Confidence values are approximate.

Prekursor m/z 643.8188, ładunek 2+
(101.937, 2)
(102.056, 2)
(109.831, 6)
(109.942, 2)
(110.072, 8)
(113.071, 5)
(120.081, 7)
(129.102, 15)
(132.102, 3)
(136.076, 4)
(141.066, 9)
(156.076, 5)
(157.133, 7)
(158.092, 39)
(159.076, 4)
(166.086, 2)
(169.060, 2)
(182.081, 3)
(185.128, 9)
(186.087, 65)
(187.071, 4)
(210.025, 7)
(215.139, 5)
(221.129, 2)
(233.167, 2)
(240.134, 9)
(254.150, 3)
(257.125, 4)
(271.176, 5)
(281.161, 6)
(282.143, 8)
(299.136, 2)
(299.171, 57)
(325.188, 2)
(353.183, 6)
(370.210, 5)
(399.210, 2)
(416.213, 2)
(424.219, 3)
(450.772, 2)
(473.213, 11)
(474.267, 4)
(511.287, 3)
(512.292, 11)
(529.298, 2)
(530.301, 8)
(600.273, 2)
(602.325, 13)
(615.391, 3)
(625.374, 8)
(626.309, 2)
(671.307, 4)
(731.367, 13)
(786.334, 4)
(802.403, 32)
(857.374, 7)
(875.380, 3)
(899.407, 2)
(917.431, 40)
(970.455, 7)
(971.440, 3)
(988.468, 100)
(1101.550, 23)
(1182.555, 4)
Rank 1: NAIADAEQRGEL (99%)
Molecular formula: C52H87N17O21 | Calculated mass: 1285.6262 Da | Precursor mass error: -2.5 ppm | Intensity explained: 71% | Bonds covered: 8 of 11 | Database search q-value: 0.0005 | Taxon: Homo sapiens | Precursor neutral mass: 1285.623 Da | Peptide ends: one end was not made by the enzyme
Identified fragments: 102.06 is Imm-E, 132.10 is y1, 157.13 is internal AI-28, 158.09 is a2, 159.08 is internal AD-28, 169.06 is b2-17, 185.13 is internal AI, 186.09 is b2, 187.07 is internal AD, 271.18 is a3, 281.16 is b3-18, 282.14 is b3-17, 299.17 is b3, 353.18 is b4-17, 370.21 is b4, 474.27 is y4, 602.33 is y5, 731.37 is y6, 802.40 is y7, 917.43 is y8, 970.46 is y9-18, 971.44 is y9-17, 988.47 is y9, 1101.55 is y10

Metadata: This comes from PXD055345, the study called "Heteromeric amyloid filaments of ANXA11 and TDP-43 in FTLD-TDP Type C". Species sampled: Homo sapiens. Recorded for this sample: material: prefrontal cortex, sarkosyl-insoluble filament extract; clinical group: FTLD-TDP type C; extract: sarkosyl-insoluble, chymotrypsin digest; fraction: 1. Enzyme used for proteolysis: chymotrypsin. Spectra were acquired by HCD fragmentation; the instrument was Q Exactive Plus.